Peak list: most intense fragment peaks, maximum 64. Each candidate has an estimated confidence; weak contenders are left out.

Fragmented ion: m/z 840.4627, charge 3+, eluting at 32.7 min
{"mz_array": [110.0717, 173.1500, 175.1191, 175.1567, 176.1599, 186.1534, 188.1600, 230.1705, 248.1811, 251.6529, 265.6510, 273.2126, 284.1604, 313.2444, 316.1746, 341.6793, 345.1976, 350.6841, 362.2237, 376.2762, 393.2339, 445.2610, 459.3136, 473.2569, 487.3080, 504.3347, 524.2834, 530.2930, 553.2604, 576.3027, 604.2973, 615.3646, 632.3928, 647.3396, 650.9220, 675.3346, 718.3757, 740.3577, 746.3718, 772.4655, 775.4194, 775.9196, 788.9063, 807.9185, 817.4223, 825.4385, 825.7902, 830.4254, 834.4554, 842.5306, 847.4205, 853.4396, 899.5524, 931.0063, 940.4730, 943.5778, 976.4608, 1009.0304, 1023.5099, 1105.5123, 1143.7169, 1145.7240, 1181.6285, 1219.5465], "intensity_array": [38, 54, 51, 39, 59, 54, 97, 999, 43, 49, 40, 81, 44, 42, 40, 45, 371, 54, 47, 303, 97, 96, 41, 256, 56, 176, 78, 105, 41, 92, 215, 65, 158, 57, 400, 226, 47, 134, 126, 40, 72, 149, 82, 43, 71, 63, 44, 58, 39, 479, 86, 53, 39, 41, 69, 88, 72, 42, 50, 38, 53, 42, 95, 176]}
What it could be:
- (tmt)-DQMAATEQDK(tmt)TPLQQK(tmt) - high
Precursor mass error: -0.3 ppm
Backbone bonds with an ion: 13 of 15
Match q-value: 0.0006
From protein: Sarcoplasmic/endoplasmic reticulum calcium ATPase 1 (Atp2a1, Q8R429)
Residues: 237-252
Measured neutral mass: 2518.366 Da
Residues whose order the peaks leave open: Q8-D9, P12-L13
Identified fragments:
whole tag 230.1705
b1 345.1976
y1 376.2762
a2 445.2610
int(K(tmt)T) 459.3136
b2 473.2569
y2-NH3 487.3080
y2 504.3347
a3 576.3027
b3 604.2973
y3-NH3 615.3646
y3 632.3928
a4 647.3396
y7²⁺ 650.9220
b4 675.3346
a5 718.3757
b5 746.3718
y9²⁺ 772.4655
b10²⁺ 788.9063
b11-H2O²⁺ 830.4254
p-H2O³⁺ 834.4554
y5 842.5306
b6 847.4205
y6 943.5778
b7 976.4608
b9 1219.5465

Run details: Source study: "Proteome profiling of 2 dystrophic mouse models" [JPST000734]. Organism of origin: Mus musculus. Sample details: strain: C57BL/6 background; material: tibialis anterior muscle; health: mixed: healthy and Duchenne muscular dystrophy models; multiplexed genotypes: wild type, mdx, mdx52 (3 mice each); fraction: IEF fraction 48. enzyme=trypsin. Fragmentation was carried out by HCD, with Q Exactive as the instrument.